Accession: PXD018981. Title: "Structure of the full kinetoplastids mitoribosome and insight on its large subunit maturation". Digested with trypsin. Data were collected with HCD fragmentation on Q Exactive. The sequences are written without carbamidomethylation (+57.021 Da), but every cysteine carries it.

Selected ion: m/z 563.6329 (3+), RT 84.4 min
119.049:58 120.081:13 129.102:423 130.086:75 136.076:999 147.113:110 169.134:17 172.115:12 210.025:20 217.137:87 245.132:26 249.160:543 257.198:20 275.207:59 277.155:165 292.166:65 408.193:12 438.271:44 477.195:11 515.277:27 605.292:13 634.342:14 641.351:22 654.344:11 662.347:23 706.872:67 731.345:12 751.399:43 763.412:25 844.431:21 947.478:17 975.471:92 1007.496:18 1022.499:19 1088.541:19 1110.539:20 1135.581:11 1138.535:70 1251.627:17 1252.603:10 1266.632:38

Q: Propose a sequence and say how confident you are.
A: YLMINRFPSEYKK (very high)

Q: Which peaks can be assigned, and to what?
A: imm F (120.081); y1-H2O (129.102); y1-NH3 (130.086); imm Y (136.076); y1 (147.113); internal-LM-CO (217.137); internal-LM (245.132); a2 (249.160); y2-H2O (257.198); y2 (275.207); b2 (277.155); internal-YK (292.166); b3 (408.193); y3 (438.271); internal-PSEY (477.195); internal-MINR (515.277); internal-PSEYK (605.292); y10++ (641.351); y5 (654.344); y11++ (706.872); y6 (751.399); y12++ (763.412); b10 (1251.627)